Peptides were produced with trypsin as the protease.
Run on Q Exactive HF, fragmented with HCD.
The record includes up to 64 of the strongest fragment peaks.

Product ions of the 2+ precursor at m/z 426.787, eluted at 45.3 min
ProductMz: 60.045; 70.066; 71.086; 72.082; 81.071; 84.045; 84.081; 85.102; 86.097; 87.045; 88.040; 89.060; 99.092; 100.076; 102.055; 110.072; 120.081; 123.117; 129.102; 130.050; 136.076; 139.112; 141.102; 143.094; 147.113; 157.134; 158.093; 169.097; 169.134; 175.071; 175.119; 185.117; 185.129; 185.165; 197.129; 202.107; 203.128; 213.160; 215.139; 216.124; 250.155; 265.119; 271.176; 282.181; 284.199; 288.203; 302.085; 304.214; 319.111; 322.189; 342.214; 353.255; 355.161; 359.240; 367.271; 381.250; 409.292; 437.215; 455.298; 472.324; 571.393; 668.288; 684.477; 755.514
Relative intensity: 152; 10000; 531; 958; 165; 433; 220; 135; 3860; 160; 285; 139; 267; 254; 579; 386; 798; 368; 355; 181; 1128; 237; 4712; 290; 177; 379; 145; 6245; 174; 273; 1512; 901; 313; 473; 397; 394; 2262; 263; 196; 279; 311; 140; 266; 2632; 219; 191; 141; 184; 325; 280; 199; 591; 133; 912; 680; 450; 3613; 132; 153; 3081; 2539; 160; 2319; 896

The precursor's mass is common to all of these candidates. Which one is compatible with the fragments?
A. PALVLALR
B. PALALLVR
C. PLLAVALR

PALVLALR, option A.

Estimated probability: 0.99
Labelled peaks: 175.119 is y1; 288.203 is y2; 359.240 is y3; 472.324 is y4; 571.393 is y5; 684.477 is y6; 755.514 is y7; 169.097 is b2; 282.181 is b3; 381.250 is b4; 158.093 is y1-NH3; 271.176 is y2-NH3; 342.214 is y3-NH3; 455.298 is y4-NH3; 141.102 is a2; 353.255 is a4; 157.134 is internal-AL-CO; 185.129 is internal-AL; 185.165 is internal-LV-CO; 213.160 is internal-LV; 284.199 is internal-ALV; 70.066 is immonium P; 72.082 is immonium V; 86.097 is immonium L/I